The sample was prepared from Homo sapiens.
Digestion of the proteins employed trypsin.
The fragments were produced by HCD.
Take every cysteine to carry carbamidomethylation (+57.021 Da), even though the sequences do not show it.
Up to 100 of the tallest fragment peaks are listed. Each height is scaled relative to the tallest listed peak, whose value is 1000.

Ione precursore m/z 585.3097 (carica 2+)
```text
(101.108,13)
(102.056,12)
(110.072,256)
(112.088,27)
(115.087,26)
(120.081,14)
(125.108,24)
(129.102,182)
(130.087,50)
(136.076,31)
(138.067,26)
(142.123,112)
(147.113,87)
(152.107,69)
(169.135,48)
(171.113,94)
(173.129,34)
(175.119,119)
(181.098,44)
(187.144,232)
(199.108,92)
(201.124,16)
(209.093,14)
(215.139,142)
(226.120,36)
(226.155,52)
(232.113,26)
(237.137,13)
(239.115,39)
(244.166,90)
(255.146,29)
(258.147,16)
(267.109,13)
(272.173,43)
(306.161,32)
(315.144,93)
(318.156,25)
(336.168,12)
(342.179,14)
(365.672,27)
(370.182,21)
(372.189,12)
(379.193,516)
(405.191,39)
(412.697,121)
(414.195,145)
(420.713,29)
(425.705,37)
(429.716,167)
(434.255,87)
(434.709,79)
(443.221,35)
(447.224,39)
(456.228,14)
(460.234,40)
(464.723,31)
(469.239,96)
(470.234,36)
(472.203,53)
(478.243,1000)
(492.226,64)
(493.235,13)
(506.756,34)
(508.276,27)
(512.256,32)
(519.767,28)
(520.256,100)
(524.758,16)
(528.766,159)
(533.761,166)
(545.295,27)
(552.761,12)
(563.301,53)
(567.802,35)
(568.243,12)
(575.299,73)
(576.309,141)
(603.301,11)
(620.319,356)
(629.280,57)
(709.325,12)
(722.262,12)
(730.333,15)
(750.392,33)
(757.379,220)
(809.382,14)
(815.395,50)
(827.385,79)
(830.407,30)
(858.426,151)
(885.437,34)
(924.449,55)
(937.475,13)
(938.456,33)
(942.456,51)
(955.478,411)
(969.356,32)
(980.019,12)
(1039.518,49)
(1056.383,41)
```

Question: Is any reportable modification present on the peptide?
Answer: No modifications to list.

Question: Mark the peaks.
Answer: y8 2+ = 478.24, y6 2+ = 379.19, y8 = 955.48, y5 = 620.32, Imm-H = 110.07, a2 = 187.14, y6 = 757.38, y1-H2O = 129.10, y7 2+ = 429.72, y9 2+ = 528.77, y7 = 858.43, b2 = 215.14, prec-H2O 2+ = 576.31, y9-NH3 2+ = 520.26, y8-H2O 2+ = 469.24, int. TP-CO = 171.11, int. TP = 199.11, y1 = 147.11, y3 = 434.26, y4 = 563.30, y1-NH3 = 130.09, int. TP-H2O = 181.10, int. TH = 239.12, y8-NH3 = 938.46, b9 2+ = 512.26, y7-H2O 2+ = 420.71, y9-H2O 2+ = 519.77, Imm-R-NH3 = 112.09, int. PTH-H2O = 318.16, y8-H2O = 937.48, Imm-K = 101.11, Imm-E = 102.06, int. PTH = 336.17

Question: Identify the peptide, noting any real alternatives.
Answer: LTPTHGEMRK - 99%

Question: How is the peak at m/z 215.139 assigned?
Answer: mz=215.139; ion=b2; description=the first 2 residues (LT), charge 1+